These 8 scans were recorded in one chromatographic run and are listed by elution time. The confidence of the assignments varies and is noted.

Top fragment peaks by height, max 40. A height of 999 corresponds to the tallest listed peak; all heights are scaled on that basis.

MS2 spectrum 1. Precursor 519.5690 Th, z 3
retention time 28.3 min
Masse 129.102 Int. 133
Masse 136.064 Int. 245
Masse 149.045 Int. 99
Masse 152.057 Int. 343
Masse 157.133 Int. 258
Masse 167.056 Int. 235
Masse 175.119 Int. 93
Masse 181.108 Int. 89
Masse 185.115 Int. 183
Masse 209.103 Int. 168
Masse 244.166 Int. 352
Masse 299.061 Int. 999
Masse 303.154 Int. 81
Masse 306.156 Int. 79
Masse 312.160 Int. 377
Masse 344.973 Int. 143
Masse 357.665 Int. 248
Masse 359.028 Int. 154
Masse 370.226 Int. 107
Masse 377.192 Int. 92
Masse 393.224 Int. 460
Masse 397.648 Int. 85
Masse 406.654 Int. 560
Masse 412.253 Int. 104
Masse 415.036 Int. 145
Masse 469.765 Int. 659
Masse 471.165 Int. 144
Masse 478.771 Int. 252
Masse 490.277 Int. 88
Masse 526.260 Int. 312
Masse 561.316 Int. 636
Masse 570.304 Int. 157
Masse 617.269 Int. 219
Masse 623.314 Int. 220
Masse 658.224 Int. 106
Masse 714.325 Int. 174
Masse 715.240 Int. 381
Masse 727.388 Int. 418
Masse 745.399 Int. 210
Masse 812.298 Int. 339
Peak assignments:
y2 +PK: 244.17
y5 +SC[Carbamidomethyl]S[Phospho]: 658.22
y6 +G: 715.24
y7 +P: 812.30
y7^2: 406.65
b4: 393.22
b5 +P: 490.28
b6 +A: 561.32
b8 +PS: 745.40
y1-18: 129.10
y6-98: 617.27
y7-98: 714.33
y7-98^2: 357.67
y7-18^2: 397.65
b8-18: 727.39
a2: 157.13
internal AH-28: 181.11
internal AH: 209.10
internal AHP: 306.16
internal AHPA: 377.19
Proposed peptides:
  ALAHPAPSPGSC[Carbamidomethyl]S[Phospho]PK: 0.95
Molecular formula: C63H102N19O23PS | Calculated monoisotopic mass: 1555.6854 Da | Intensity explained: 50% | Cleavages seen: 7 of 14 | Peptide ends: one end was not made by the enzyme | Residues whose order the peaks leave open: A1-H4, P7-S8, S11-S13, P14-K15

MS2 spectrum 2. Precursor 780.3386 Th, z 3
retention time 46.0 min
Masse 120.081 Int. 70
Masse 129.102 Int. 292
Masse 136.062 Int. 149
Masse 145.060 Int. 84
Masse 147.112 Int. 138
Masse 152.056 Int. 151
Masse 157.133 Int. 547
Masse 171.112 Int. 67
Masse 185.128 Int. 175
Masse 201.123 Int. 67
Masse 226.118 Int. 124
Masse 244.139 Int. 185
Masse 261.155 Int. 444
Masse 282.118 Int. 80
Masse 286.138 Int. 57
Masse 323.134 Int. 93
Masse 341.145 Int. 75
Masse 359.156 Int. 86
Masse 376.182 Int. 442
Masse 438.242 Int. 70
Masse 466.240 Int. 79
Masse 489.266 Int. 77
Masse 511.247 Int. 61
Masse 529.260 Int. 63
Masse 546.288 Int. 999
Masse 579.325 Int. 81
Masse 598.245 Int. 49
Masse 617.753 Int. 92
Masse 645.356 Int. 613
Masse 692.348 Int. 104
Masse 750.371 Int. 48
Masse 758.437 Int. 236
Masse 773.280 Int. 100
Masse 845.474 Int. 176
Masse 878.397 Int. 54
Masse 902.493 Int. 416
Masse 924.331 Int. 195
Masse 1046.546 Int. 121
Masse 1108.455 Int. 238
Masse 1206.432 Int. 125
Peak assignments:
y1 +K: 147.11
y2 +N: 261.16
y3 +D: 376.18
y4 +I: 489.27
y5 +G: 546.29
y6 +V: 645.36
y7 +L: 758.44
y8 +S: 845.47
y9 +G: 902.49
y11 +GS: 1046.55
b2 +AI: 185.13
b5 +SGH: 466.24
b6 +L: 579.33
b11: 1206.43
y1-18: 129.10
y3-17: 359.16
y5-17: 529.26
b9-98: 878.40
b11-98: 1108.46
b12-98^2: 598.25
a2: 157.13
internal SG: 145.06
internal GI: 171.11
internal IS: 201.12
internal SGH: 282.12
internal GID: 286.14
Proposed peptides:
  AISGHLDS[Phospho]DDDSGSGSLVGIDNK: 0.98
Molecular formula: C91H148N27O43P | Calculated monoisotopic mass: 2337.9962 Da | Intensity explained: 79% | Cleavages seen: 14 of 22 | Peptide ends: one end was not made by the enzyme | Residues whose order the peaks leave open: A1-I2, S3-H5, D7-D11, G13-S14

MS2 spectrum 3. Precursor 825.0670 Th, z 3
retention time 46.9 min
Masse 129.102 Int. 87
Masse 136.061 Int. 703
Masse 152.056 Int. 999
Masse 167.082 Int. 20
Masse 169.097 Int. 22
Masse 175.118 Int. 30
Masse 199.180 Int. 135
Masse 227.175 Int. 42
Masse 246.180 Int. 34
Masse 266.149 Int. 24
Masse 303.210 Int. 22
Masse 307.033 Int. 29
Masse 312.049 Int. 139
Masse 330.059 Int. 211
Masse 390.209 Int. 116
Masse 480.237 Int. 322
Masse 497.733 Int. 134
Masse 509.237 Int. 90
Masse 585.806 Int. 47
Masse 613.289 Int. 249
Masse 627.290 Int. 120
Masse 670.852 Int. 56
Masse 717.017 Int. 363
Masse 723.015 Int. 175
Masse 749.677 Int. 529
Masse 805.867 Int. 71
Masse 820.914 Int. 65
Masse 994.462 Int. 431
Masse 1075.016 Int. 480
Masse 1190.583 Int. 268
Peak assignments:
y1 +R: 175.12
y3 +QS: 390.21
y9: 994.46
y9^2: 497.73
y11 +PV: 1190.58
y14^2 +PRS[Phospho]: 805.87
y20^3: 749.68
b2 +LL: 227.18
y15-98^2: 820.91
y20-98^2: 1075.02
a2: 199.18
internal PPA: 266.15
internal PPAQD: 509.24
Proposed peptides:
  LLPPAQDQPRS[Phospho]PVPSAFSDQSR: 0.90
Molecular formula: C104H166N31O37P | Calculated monoisotopic mass: 2472.1799 Da | Intensity explained: 40% | Cleavages seen: 6 of 21 | Peptide ends: one end was not made by the enzyme | Residues whose order the peaks leave open: P3-Q8, P9-S11, P12-V13, P14-D19, Q20-S21

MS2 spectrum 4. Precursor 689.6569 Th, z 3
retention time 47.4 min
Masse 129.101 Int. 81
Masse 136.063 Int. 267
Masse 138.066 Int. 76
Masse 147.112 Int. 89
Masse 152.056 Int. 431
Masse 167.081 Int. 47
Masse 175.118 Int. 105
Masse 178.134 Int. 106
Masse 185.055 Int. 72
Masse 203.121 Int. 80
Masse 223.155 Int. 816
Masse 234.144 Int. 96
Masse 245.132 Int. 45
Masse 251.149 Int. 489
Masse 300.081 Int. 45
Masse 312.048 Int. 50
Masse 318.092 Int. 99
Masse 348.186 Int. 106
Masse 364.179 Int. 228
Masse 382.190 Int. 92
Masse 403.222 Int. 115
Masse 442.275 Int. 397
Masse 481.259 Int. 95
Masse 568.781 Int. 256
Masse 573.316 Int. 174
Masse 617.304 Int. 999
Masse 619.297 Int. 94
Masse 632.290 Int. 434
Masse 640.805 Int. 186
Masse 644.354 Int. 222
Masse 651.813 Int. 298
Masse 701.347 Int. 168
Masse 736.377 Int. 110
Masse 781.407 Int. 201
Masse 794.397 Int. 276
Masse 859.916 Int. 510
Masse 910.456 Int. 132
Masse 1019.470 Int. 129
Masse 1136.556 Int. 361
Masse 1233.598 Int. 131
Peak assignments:
y1 +R: 175.12
y4 +PIG: 442.28
y5 +M: 573.32
y6 +A: 644.35
y7 +H: 781.41
y8 +E: 910.46
y10 +PE: 1136.56
y10^2: 568.78
y11 +P: 1233.60
y11^2: 617.30
b2 +HI: 251.15
b3 +M: 382.19
b4 +V: 481.26
y12-98^2: 651.81
y13-98^2: 701.35
y15-98^2: 794.40
y16-98^2: 859.92
b3-18: 364.18
b7-98: 736.38
a2: 223.16
internal IM: 245.13
Proposed peptides:
  HIMVSVS[Phospho]PPEEHAMPIGR: 0.99
Molecular formula: C86H140N25O28PS2 | Calculated monoisotopic mass: 2065.9479 Da | Intensity explained: 70% | Cleavages seen: 11 of 17 | Peptide ends: one end was not made by the enzyme | Residues whose order the peaks leave open: H1-I2, S5-S7, P9-E10, P15-G17

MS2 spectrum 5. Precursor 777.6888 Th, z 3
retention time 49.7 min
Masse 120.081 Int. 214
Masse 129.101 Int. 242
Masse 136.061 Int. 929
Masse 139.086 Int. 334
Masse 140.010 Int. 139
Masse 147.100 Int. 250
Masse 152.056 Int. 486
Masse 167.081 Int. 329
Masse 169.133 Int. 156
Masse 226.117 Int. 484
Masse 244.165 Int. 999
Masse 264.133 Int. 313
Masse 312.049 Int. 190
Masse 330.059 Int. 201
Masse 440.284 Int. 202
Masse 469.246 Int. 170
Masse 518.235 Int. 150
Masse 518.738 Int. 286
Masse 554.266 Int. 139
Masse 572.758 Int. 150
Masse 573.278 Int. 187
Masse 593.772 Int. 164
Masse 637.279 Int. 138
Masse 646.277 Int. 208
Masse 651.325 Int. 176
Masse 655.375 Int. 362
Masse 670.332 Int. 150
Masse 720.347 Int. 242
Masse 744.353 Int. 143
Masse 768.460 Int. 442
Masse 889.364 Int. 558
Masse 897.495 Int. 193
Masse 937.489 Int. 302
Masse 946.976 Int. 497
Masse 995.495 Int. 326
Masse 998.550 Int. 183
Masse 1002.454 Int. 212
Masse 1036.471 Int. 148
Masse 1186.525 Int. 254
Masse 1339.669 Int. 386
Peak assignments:
y2 +PK: 244.17
y4 +PV: 440.28
y6 +TN: 655.38
y7 +I: 768.46
y8 +E: 897.50
y9 +T: 998.55
y12 +PDE: 1339.67
y12^2: 670.33
y17^2: 946.98
y18^2 +P: 995.50
b16^2: 889.36
y1-18: 129.10
internal PPATHF: 651.33
immonium F: 120.08
Proposed peptides:
  SSS[Phospho]PPATHFPDETEITNPVPK: 0.55
  S[Phospho]SSPPATHFPDETEITNPVPK: 0.25
  SS[Phospho]SPPATHFPDETEITNPVPK: 0.20

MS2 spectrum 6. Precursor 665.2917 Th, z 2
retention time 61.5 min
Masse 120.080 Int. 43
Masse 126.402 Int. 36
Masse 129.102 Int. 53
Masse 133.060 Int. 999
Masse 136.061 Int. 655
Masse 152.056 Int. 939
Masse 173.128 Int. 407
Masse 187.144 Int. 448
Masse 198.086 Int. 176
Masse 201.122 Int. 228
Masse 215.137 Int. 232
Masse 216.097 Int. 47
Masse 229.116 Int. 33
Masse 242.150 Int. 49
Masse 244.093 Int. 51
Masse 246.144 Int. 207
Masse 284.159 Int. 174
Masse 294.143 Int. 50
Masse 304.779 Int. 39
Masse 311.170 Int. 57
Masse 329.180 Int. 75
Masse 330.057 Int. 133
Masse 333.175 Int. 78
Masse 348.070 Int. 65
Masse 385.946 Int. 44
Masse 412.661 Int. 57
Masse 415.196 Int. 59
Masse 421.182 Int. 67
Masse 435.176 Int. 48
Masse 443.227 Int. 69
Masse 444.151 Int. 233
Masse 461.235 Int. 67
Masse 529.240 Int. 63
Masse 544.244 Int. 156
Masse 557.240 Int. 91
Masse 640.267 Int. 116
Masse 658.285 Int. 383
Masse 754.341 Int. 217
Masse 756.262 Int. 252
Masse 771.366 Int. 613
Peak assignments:
y1 +N: 133.06
y2 +L: 246.14
y3 +S: 333.18
y4 +Q: 461.24
b2 +TL: 215.14
b6: 756.26
y2-17: 229.12
y4-18: 443.23
b3-98: 284.16
b4-98: 415.20
b5-98: 544.24
b6-98: 658.29
b7-98: 771.37
a2: 187.14
internal SL-28: 173.13
internal QS-18: 198.09
internal SL: 201.12
internal QS: 216.10
internal IQ: 242.15
internal EN: 244.09
internal IQS-18: 311.17
internal IQS: 329.18
Proposed peptides:
  TLS[Phospho]MENIQSLN: 0.95
Molecular formula: C51H89N14O23PS | Calculated monoisotopic mass: 1328.5683 Da | Intensity explained: 62% | Cleavages seen: 6 of 10 | Peptide ends: one end was not made by the enzyme | Residues whose order the peaks leave open: T1-L2, S3-N6

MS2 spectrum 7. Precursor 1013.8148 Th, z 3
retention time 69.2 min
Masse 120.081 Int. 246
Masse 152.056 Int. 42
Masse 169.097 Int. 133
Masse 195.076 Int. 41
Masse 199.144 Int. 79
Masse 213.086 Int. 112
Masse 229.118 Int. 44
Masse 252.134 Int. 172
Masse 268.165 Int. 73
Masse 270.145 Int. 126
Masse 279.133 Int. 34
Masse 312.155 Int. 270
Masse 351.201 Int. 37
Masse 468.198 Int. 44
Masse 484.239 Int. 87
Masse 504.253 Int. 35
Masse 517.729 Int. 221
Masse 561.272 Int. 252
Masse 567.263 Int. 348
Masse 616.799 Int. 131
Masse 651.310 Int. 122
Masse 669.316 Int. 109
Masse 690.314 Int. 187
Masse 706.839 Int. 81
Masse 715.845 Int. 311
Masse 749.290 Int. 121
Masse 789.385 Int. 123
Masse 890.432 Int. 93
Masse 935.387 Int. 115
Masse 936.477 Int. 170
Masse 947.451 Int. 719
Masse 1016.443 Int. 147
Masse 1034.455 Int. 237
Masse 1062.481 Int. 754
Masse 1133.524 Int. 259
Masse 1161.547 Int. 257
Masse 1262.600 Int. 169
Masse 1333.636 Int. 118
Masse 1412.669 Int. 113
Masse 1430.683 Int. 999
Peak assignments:
y6: 504.25
y7 +G: 561.27
y8 +E: 690.31
y9 +V: 789.39
y10 +T: 890.43
y11 +G: 947.45
y12 +N[Deamidated]: 1062.48
y13 +V: 1161.55
y14 +T: 1262.60
y15 +A: 1333.64
y16 +P: 1430.68
y16^2: 715.85
b9: 935.39
b10 +V: 1034.46
b11 +V: 1133.52
y16-18: 1412.67
y16-18^2: 706.84
b7-98: 669.32
b7-18: 749.29
b10-98: 936.48
b10-18: 1016.44
internal PA: 169.10
internal VV: 199.14
internal VE: 229.12
internal PAT-18: 252.13
internal PAV: 268.17
internal PAT: 270.15
internal PATVN[Deamidated]: 484.24
immonium F: 120.08
Proposed peptides:
  SPS[Phospho]QSSLPAVVVETFPATVN[Deamidated]GTVEGGSGAGR: 0.90
Molecular formula: C126H204N35O50P | Calculated monoisotopic mass: 3038.4234 Da | Intensity explained: 82% | Cleavages seen: 14 of 30 | Residues whose order the peaks leave open: S1-A9, V12-F15, G26-R31

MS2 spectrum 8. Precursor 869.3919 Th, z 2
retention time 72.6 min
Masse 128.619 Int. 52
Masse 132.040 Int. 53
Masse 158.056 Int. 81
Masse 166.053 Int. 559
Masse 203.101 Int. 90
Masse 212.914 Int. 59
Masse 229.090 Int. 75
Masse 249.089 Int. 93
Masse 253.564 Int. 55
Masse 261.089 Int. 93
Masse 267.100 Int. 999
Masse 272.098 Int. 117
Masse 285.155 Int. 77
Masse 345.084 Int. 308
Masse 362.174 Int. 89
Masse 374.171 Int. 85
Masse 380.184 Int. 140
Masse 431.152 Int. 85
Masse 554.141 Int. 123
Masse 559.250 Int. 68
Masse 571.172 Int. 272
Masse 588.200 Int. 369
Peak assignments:
y1 +M[Oxidation]: 166.05
y2 +T: 267.10
y3 +L: 380.18
b1 +[Carbamyl]-N: 158.06
b2 +N: 272.10
b5 +SND: 588.20
y2-64: 203.10
y2-18: 249.09
y3-18: 362.17
b5-17: 571.17
internal ME: 261.09
internal VNA: 285.16
internal IME: 374.17
internal NSND: 431.15
Proposed peptides:
  [Carbamyl]-NNSNDIVNAIMELTM[Oxidation]: 0.40
  another sequence or form: 0.60

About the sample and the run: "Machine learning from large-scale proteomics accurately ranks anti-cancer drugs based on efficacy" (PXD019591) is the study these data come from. Derived from Homo sapiens. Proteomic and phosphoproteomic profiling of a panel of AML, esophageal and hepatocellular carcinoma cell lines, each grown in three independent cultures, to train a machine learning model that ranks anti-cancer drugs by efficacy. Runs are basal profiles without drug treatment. Sample details: material: cancer cell line. The sample was digested using trypsin. These spectra were measured on Q Exactive Plus.